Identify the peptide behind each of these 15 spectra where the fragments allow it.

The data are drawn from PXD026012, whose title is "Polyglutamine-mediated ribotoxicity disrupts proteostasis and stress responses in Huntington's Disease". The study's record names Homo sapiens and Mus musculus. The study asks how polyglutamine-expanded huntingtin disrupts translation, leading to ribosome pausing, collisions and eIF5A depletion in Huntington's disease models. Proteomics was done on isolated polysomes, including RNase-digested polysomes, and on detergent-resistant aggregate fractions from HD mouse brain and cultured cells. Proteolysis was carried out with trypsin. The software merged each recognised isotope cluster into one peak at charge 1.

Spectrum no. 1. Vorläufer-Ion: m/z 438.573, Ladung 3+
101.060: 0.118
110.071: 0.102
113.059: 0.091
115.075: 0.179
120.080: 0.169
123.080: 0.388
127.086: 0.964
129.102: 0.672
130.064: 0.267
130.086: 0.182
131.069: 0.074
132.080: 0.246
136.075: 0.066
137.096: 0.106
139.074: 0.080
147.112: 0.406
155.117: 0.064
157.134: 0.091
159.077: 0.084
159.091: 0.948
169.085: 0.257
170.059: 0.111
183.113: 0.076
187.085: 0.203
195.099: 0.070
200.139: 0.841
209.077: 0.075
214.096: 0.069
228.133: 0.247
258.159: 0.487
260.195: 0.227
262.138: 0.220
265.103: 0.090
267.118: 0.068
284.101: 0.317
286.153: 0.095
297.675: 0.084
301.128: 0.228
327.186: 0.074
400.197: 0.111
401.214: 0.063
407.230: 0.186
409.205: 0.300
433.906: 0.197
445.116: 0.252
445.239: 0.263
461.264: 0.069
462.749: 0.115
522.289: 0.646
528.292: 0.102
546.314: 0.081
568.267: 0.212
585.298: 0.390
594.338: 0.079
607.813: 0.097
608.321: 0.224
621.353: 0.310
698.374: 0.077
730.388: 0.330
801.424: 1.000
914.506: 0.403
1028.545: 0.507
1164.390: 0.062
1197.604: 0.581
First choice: VWNLANC[Carbamidomethyl]K[Crotonyl]LK, 55%
Fragment ions: y6 at 801.424, imm W at 159.091, y1-H2O at 129.102, y9-NH3 at 1197.604, y8 at 1028.545, a2 at 258.159, y1 at 147.112, y7 at 914.506, y5 at 730.388, y2 at 260.195, y1-NH3 at 130.086, b3 at 400.197, y9^2 at 607.813, b2 at 286.153, y6^2 at 401.214

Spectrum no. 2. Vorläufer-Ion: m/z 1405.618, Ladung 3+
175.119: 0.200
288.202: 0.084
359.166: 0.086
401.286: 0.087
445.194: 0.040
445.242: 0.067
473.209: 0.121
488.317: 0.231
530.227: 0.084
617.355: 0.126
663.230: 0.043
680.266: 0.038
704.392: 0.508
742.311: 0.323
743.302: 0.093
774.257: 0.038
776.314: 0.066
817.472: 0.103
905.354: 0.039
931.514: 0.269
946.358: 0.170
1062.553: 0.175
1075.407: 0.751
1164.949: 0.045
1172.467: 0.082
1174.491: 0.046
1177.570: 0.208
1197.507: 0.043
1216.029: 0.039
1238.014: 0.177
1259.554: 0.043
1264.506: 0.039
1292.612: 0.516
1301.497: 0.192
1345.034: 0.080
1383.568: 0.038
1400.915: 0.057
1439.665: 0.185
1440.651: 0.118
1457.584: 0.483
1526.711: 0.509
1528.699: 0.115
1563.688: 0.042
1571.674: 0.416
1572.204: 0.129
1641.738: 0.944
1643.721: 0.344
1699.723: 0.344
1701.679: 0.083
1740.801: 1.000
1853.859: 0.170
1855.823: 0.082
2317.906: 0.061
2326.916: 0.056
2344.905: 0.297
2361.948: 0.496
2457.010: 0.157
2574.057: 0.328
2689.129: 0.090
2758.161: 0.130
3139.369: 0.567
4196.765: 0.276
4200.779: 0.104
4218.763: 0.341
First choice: SRDNGPDGM[Oxidation]EPEGVIESNW[Dioxidation]NEIVDSFDDMNLSESLLR, 85%
Fragment ions: y15 at 1740.801, y14 at 1641.738, b10 at 1075.407, y11 at 1292.612, y13 at 1526.711, y6 at 704.392, b21 at 2361.948, b14 at 1457.584, b16 at 1699.723, b23 at 2574.057, b7 at 742.311, b21-NH3 at 2344.905, y8 at 931.514, y4 at 488.317, y10 at 1177.570, y1 at 175.119, b12 at 1301.497, y12 at 1439.665, b22^2 at 1238.014, y9 at 1062.553, b9 at 946.358, y16 at 1853.859, b22-H2O at 2457.010, b25-H2O at 2758.161, y5 at 617.355, b4 at 473.209, y7 at 817.472, b24 at 2689.129, y3 at 401.286, b3 at 359.166, b5 at 530.227, y2 at 288.202, b11 at 1172.467

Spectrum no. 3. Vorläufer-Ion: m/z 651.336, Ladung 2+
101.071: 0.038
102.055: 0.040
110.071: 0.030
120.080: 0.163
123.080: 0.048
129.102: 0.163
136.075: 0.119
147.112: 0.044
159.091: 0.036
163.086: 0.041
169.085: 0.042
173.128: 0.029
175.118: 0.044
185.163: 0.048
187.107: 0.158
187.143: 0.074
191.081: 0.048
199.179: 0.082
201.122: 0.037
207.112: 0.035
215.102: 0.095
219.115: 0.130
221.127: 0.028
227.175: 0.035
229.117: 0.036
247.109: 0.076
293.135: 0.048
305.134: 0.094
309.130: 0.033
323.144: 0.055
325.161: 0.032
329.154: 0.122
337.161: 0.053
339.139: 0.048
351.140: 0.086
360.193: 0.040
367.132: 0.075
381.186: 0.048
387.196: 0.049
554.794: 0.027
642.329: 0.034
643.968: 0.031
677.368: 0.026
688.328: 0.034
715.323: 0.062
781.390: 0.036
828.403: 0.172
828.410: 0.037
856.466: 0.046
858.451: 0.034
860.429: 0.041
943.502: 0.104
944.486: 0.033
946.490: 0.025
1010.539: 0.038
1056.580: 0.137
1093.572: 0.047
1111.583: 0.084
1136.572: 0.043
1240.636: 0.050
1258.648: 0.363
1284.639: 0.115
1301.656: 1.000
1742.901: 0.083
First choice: [Carbamyl]-FTTKRPNTFF, 40%
Fragment ions: prec at 1301.656, imm F at 120.080, y9 at 1111.583, b1 at 191.081, y9-H2O at 1093.572, b9 at 1136.572, a1 at 163.086, y8 at 1010.539, y6 at 781.390, prec-H2O^2 at 642.329, b5 at 677.368

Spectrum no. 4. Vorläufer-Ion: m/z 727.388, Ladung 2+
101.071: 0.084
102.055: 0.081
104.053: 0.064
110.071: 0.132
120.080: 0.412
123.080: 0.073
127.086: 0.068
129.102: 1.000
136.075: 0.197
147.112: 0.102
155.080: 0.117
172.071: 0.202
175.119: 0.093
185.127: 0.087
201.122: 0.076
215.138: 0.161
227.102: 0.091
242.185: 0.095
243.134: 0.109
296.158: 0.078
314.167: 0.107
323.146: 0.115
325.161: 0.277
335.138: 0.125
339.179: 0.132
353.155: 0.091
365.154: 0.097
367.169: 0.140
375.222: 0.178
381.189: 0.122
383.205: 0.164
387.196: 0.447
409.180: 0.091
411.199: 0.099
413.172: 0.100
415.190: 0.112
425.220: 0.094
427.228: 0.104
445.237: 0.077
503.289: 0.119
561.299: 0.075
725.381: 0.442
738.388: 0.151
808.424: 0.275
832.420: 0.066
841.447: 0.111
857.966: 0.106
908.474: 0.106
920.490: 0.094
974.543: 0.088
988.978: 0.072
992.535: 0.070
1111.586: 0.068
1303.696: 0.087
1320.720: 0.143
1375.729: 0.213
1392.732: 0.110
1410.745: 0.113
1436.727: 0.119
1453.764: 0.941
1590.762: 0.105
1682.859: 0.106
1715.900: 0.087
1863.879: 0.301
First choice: unassigned

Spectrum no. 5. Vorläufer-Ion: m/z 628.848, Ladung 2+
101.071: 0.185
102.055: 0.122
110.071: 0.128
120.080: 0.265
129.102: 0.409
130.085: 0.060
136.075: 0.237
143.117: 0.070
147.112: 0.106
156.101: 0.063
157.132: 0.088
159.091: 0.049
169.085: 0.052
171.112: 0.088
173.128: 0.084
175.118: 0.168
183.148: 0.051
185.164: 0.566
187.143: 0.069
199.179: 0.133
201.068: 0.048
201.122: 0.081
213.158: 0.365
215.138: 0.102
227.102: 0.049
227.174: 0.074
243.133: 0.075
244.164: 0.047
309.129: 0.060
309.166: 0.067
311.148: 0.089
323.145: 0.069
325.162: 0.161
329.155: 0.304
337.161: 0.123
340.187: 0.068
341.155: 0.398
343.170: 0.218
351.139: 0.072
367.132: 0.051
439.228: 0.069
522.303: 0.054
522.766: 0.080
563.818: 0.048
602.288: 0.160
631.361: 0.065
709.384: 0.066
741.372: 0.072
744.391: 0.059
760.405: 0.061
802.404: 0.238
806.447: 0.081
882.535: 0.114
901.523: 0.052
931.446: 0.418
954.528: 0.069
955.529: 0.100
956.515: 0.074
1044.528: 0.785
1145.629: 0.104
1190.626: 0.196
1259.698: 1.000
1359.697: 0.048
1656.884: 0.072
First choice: VIIEK[Lactyl]YYTR, 75%
Fragment ions: y7 at 1044.528, a2 at 185.164, y6 at 931.446, b2 at 213.158, y5 at 802.404, imm Y at 136.075, y1 at 175.118, y4 at 602.288, imm E at 102.055, y7^2 at 522.766, y3 at 439.228

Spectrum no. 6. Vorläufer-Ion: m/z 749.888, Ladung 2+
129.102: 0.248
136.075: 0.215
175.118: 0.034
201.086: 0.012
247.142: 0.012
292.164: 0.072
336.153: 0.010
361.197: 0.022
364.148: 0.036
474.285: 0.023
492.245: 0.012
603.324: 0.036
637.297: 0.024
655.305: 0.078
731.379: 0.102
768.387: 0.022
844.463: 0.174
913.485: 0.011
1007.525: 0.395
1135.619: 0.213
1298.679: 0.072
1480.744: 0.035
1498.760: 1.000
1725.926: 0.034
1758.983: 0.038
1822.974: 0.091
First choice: unknown

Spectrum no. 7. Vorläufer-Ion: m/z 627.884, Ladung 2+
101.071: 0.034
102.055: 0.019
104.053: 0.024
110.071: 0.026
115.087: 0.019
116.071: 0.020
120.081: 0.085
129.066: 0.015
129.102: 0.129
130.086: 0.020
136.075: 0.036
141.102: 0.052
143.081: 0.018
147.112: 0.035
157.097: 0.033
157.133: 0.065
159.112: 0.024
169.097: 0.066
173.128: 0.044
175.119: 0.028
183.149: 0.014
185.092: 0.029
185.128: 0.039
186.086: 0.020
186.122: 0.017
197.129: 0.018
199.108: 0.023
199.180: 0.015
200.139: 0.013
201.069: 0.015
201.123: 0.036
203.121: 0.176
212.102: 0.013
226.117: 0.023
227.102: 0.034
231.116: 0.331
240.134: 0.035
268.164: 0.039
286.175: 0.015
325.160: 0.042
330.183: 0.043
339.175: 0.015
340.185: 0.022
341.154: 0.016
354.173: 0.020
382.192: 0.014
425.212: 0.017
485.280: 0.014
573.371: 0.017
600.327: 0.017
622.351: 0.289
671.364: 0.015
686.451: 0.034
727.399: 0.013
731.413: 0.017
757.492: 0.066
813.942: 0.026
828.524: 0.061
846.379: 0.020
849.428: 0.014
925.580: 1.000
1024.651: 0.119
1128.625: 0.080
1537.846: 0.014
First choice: MVVPAALK[Lactyl]VVR, 75%
Fragment ions: y8 at 925.580, b2 at 231.116, a2 at 203.121, y9 at 1024.651, internal PA at 169.097, y6 at 757.492, internal AL-CO at 157.133, y7 at 828.524, internal PA-CO at 141.102, b3 at 330.183, internal AL at 185.128, internal VPA at 268.164, internal PAA at 240.134, y5 at 686.451, y1 at 175.119, imm M at 104.053, internal AA-CO at 115.087, internal VP at 197.129, internal AA at 143.081, y4 at 573.371

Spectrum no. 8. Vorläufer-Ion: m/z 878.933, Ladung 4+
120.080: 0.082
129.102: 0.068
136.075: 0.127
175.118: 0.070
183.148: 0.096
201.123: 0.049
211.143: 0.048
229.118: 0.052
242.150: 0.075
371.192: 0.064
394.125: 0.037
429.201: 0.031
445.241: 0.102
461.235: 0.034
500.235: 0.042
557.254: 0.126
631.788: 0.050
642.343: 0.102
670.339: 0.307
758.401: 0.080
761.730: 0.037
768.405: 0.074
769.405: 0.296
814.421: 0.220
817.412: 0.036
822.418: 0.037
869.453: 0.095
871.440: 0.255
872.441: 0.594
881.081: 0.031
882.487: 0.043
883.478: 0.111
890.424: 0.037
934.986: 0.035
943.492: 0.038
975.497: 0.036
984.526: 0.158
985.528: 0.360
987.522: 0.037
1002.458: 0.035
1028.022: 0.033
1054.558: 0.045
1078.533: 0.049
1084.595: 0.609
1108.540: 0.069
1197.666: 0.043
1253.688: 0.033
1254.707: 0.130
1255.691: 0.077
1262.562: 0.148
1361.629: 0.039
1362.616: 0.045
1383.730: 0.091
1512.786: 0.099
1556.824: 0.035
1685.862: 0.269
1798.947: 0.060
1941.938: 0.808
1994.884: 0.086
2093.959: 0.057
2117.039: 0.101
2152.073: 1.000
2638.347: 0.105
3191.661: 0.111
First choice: GFHVVEVTYDDVPIPNSPFK[Crotonyl]VAVTEGC[Carbamidomethyl]QPSR, 30%
Fragment ions: y19 at 2152.073, y17 at 1941.938, b11 at 1262.562, imm Y at 136.075, b8 at 869.453, imm F at 120.080, b7 at 768.405, y1 at 175.118, b11^2 at 631.788, b12 at 1361.629, internal YDD at 394.125, y14^2 at 822.418, y18^2 at 1028.022

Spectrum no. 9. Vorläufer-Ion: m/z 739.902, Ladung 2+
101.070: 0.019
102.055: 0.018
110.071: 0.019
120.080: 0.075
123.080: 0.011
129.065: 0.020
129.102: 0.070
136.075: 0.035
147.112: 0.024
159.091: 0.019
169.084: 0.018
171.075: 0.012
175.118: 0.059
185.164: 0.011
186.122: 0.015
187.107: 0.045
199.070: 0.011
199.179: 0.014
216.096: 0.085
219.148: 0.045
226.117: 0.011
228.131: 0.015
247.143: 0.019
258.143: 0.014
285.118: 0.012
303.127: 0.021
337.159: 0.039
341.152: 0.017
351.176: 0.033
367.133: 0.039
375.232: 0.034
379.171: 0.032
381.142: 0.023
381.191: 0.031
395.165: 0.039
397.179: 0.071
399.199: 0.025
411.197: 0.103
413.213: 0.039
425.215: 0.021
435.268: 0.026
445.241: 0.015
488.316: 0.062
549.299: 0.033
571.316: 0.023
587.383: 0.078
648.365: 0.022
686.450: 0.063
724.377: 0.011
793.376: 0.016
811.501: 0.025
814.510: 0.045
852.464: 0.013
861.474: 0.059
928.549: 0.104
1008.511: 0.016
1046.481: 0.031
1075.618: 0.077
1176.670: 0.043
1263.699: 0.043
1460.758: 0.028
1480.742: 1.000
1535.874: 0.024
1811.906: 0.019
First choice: TNSTFNQVVLK[Lactyl]R, 75%
Fragment ions: y7 at 928.549, b2 at 216.096, y4 at 587.383, y8 at 1075.618, imm F at 120.080, y5 at 686.450, y3 at 488.316, y1 at 175.118, y6 at 814.510, y10 at 1263.699, y9 at 1176.670, y2 at 375.232, b3 at 303.127, imm Q at 101.070, b3-H2O at 285.118, b2-NH3 at 199.070

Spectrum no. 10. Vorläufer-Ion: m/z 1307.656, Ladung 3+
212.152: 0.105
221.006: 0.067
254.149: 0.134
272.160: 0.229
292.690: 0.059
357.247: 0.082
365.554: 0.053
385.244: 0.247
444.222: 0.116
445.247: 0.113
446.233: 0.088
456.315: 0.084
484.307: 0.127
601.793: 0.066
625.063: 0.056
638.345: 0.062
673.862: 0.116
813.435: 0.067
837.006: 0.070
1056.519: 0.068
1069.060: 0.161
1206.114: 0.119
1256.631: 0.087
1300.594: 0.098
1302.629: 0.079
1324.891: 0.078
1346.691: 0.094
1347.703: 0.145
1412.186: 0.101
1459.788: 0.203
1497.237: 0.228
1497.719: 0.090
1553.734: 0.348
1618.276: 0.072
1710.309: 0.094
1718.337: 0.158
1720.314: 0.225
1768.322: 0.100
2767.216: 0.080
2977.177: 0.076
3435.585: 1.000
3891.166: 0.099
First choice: ASLLVSNQNGN[Deamidated]M[Oxidation]YTSSVYGSLASVLAQYSPQQLAGKR at M+1, 55%; ASLLVSNQN[Deamidated]GNM[Oxidation]YTSSVYGSLASVLAQYSPQQLAGKR at M+1, 30%
Fragment ions under the best match: b4 at 385.244, b3 at 272.160, y28^2 at 1497.237, y13 at 1459.788, y20^2 at 1069.060, y12 isotope at 1347.703, b3-H2O at 254.149, b5 at 484.307, y12^2 at 673.862, y33^2 at 1768.322, y32-NH3^2 at 1710.309, y12 at 1346.691, a5 at 456.315, a4 at 357.247, y30^2 at 1618.276, b8 at 813.435, y11^2 at 638.345

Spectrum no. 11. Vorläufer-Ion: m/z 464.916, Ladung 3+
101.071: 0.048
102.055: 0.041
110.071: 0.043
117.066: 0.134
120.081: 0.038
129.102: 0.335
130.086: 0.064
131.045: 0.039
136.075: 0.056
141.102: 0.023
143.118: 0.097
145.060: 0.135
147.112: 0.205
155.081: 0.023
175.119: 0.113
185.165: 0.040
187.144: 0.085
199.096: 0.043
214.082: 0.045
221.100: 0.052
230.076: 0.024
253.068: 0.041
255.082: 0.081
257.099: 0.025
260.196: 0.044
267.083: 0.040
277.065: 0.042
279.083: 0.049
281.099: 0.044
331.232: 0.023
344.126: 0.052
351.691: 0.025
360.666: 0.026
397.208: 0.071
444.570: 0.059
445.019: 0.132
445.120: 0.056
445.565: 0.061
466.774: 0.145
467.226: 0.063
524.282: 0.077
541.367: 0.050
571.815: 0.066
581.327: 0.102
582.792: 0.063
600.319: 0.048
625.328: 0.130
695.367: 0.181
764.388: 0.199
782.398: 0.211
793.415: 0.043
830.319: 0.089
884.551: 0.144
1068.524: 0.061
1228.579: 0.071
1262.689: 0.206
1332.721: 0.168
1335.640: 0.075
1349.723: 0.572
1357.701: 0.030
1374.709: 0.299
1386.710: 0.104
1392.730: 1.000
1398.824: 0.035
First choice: none found

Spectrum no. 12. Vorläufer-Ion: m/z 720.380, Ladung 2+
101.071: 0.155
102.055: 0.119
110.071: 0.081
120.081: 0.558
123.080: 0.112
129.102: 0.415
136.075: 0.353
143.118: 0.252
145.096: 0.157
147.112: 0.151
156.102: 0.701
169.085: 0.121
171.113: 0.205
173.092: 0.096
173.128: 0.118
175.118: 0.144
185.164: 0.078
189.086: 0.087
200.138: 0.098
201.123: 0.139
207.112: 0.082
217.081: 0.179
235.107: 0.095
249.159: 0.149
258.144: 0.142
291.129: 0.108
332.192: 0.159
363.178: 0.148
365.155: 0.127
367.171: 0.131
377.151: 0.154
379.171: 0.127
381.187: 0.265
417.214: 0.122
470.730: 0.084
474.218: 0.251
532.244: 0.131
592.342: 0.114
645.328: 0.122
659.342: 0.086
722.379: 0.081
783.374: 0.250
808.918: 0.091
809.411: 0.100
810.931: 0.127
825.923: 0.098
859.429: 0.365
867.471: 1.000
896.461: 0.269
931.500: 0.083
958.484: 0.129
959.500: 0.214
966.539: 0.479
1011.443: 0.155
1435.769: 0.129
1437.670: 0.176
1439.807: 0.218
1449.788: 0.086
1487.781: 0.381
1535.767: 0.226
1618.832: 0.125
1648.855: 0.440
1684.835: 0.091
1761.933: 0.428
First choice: TDGK[Lactyl]VFQFLNAK, 75%
Fragment ions: y7 at 867.471, imm F at 120.081, y8 at 966.539, y1-H2O at 129.102, b4 at 474.218, b2 at 217.081, y3 at 332.192, imm Q at 101.071, y1 at 147.112, y2-NH3 at 201.123, y5 at 592.342, y2-H2O at 200.138, a2 at 189.086

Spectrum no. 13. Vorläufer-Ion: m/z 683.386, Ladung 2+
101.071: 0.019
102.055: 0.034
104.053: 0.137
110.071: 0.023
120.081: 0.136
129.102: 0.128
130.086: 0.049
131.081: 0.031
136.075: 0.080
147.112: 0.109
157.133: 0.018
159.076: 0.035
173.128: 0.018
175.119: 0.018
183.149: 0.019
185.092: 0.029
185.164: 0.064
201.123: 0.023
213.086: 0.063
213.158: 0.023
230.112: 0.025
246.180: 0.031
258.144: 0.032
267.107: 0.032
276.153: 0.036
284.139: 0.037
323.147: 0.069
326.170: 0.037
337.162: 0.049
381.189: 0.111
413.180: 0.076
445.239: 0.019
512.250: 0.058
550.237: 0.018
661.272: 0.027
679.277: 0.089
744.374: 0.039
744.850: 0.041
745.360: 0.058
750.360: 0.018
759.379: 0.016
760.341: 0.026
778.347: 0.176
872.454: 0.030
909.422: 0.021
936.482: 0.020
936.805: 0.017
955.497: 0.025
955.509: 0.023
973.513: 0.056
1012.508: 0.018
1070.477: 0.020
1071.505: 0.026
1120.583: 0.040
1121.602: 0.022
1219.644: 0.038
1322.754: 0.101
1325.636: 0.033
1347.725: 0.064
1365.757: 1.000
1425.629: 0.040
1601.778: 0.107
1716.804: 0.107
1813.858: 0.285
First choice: [Carbamyl]-LRQIFNGTFVK, 25%
Fragment ions: prec at 1365.757, imm F at 120.081, a1 at 129.102, y1 at 147.112, b8 at 973.513, y1-NH3 at 130.086, b9 at 1120.583, b10 at 1219.644, y2 at 246.180, b7 at 872.454, b8-H2O at 955.509, imm Q at 101.071

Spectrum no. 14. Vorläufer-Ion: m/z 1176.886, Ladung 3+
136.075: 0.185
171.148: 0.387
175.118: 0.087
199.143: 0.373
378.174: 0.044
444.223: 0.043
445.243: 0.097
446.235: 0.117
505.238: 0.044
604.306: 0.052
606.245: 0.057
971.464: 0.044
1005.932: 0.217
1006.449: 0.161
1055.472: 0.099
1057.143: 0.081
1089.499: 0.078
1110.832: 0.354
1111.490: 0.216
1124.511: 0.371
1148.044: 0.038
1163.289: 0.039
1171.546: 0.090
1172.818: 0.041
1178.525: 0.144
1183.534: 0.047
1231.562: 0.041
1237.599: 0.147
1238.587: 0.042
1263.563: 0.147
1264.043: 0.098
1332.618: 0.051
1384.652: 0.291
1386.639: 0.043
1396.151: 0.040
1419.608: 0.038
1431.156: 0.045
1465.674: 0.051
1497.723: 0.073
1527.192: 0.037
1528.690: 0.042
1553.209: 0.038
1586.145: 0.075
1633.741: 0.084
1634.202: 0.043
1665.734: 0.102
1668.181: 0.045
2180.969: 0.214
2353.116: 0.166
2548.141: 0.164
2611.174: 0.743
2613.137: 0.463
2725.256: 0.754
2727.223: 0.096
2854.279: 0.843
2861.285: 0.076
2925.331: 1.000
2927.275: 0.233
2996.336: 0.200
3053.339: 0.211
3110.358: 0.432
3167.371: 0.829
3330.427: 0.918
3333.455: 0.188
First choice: unknown

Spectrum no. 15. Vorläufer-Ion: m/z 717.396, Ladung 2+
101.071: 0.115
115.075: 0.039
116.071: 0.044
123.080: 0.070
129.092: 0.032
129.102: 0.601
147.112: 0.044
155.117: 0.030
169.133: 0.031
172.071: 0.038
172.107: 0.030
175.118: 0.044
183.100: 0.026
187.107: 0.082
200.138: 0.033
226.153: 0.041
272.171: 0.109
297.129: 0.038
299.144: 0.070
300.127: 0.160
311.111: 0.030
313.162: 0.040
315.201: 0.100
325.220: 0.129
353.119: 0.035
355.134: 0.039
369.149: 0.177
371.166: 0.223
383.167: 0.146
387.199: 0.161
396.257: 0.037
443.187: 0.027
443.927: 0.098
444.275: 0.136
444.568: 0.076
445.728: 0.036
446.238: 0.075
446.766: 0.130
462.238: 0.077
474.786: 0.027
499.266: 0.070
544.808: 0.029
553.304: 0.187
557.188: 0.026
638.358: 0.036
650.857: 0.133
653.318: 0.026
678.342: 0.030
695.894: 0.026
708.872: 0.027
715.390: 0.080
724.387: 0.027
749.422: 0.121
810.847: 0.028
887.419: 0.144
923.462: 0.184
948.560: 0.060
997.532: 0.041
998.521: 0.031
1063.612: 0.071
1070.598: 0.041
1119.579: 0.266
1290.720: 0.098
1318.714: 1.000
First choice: [Carbamyl]-GAQAPKGAQAPVKAP, 90%
Fragment ions: b14 at 1318.714, b12 at 1119.579, b4 at 371.166, internal PKGAQA at 553.304, b10 at 923.462, b3 at 300.127, b14-H2O^2 at 650.857, internal PVK at 325.220, imm Q at 101.071, y3 at 315.201, a14 at 1290.720, y2 at 187.107, b10^2 at 462.238, y11 at 1063.612, y1 at 116.071, b2 at 172.071, y4-H2O at 396.257, prec-NH3^2 at 708.872, b8 at 724.387